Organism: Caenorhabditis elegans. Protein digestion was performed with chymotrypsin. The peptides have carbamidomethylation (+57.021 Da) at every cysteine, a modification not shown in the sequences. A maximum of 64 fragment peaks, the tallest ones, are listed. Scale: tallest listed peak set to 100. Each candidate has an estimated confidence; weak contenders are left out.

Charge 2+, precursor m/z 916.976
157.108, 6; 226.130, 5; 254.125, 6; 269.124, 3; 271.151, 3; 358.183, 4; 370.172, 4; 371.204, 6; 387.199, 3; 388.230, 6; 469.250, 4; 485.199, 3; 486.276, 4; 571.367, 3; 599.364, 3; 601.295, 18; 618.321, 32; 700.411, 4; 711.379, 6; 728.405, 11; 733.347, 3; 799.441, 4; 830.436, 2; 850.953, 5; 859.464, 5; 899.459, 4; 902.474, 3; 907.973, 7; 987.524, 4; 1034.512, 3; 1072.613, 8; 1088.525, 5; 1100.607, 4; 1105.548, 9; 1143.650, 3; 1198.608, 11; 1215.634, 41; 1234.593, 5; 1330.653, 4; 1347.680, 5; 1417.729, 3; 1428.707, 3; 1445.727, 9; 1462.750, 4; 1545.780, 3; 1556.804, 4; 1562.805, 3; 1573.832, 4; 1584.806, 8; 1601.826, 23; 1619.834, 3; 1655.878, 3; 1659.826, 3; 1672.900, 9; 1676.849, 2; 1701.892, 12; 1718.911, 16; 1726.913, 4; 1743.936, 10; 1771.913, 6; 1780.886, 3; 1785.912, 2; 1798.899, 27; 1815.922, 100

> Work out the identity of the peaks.
y3+ = 388.230, y5+ = 618.321, y6+ = 733.347, y9+ = 1034.512, y10+ = 1105.548, y11+ = 1234.593, y12+ = 1347.680, y14+ = 1562.805, y15+ = 1676.849, b2+ = 271.151, b3+ = 358.183, b4+ = 486.276, b5+ = 599.364, b6+ = 728.405, b7+ = 799.441, b9+ = 987.524, b10+ = 1100.607, b11+ = 1215.634, b13+ = 1445.727, b14+ = 1601.826, b15++ = 850.953, y3-NH3+ = 371.204, y5-NH3+ = 601.295, y10-NH3+ = 1088.525, y12-NH3+ = 1330.653, y14-NH3+ = 1545.780, y15-NH3+ = 1659.826, b2-NH3+ = 254.125, b4-NH3+ = 469.250, b6-NH3+ = 711.379, b11-NH3+ = 1198.608, b13-NH3+ = 1428.707, b14-NH3+ = 1584.806, a5+ = 571.367, a6+ = 700.411, a10+ = 1072.613, a13+ = 1417.729, a14+ = 1573.832, precursor-H2O++ = 907.973, int TER = 387.199

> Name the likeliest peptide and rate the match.
RNSKLEASTIDTERVN
Chance of being right: 0.99

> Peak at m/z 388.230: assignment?
Ion y3+ is the peak at m/z 388.230: the last 3 residues (RVN), charge 1+.

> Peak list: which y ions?
y3, y5, y6, y9, y10, y11, y12, y14 and y15.